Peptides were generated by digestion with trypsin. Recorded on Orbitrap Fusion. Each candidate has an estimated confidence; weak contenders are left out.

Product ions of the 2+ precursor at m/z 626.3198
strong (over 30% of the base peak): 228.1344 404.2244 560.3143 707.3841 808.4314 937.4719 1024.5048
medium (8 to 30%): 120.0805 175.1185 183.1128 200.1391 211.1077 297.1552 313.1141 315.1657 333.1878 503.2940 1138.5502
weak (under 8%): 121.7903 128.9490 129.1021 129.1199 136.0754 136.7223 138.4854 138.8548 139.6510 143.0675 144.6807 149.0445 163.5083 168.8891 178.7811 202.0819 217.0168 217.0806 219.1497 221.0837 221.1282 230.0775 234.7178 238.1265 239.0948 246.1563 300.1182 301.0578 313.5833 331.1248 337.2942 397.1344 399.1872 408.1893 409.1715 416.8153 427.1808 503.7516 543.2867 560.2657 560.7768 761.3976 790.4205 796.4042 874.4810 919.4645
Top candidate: LNSETFGVASAR (99%)
PTMs: none
Precursor mass error: -0.4 ppm
Intensity explained: 78%
Bond coverage: 11 of 11
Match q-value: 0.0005
Observed mass: 1250.625 Da
Annotation:
- 120.0805: imm F
- 175.1185: y1
- 200.1391: a2
- 202.0819: internal NS
- 211.1077: b2-NH3
- 217.0806: internal SE
- 228.1344: b2
- 246.1563: y2
- 297.1552: b3-H2O
- 313.1141: internal NSE-H2O
- 315.1657: b3
- 331.1248: internal NSE
- 333.1878: y3
- 404.2244: y4
- 427.1808: b4-NH3
- 503.2940: y5
- 503.7516: y10-H2O++
- 543.2867: y6-NH3
- 560.3143: y6
- 560.7768: y11-H2O++
- 707.3841: y7
- 790.4205: y8-H2O
- 808.4314: y8
- 937.4719: y9
- 1024.5048: y10
- 1138.5502: y11